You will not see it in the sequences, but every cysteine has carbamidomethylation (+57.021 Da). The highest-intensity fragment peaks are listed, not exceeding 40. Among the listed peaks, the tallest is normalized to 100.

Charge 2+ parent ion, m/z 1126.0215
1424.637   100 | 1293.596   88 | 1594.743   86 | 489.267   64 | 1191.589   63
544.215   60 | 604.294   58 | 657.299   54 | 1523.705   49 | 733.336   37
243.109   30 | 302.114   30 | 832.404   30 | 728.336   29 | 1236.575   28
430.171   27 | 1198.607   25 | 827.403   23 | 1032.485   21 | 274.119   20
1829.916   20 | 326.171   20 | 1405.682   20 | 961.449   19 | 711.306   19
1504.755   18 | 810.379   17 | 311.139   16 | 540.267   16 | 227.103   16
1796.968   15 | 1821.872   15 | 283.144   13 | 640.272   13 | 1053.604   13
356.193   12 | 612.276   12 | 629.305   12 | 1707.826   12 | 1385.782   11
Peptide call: DWQNIAVMGGFAEVEN(+0.98)NEVK, probability 0.95
Mods: deamidation on N16; Monoisotopic mass: 2250.0263 Da; Source protein: ATP synthase epsilon chain (atpC, P26533); Location: 56-75; Protein's organism: Synechocystis sp.; Neutral mass: 2250.028 Da; Residues the ladder does not order: D1-W2, G10-F11, N17-K20
Fragment assignments:
1424.637   100 "y13" | 1293.596   88 "y12" | 1594.743   86 "y15" | 489.267   64 "y4" | 1191.589   63 "unassigned"
544.215   60 "b4" | 604.294   58 "y5" | 657.299   54 "b5" | 1523.705   49 "y14" | 733.336   37 "y6"
243.109   30 "internal QN" | 302.114   30 "b2" | 832.404   30 "y7" | 728.336   29 "b6" | 1236.575   28 "y11"
430.171   27 "b3" | 1198.607   25 "unassigned" | 827.403   23 "b7" | 1032.485   21 "y9" | 274.119   20 "a2"
1829.916   20 "unassigned" | 326.171   20 "unassigned" | 1405.682   20 "unassigned" | 961.449   19 "y8" | 711.306   19 "b6-17"
1504.755   18 "unassigned" | 810.379   17 "b7-17" | 311.139   16 "unassigned" | 540.267   16 "unassigned" | 227.103   16 "unassigned"
1796.968   15 "unassigned" | 1821.872   15 "y17" | 283.144   13 "unassigned" | 640.272   13 "b5-17" | 1053.604   13 "unassigned"
356.193   12 "internal QNI" | 612.276   12 "unassigned" | 629.305   12 "a5" | 1707.826   12 "y16" | 1385.782   11 "unassigned"

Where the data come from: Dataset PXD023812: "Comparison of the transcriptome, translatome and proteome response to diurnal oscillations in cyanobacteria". Material from Synechocystis sp. PCC 6803 substr. GT-I was analysed. Sample conditions: strain: PCC 6803 substrain GT-I; material: cells; medium: BG-11; setting: turbidostat photobioreactor, artificial day-night light regime, 7% CO2. Proteolytic enzyme: trypsin. Fragmentation by HCD; spectra measured on Q Exactive HF.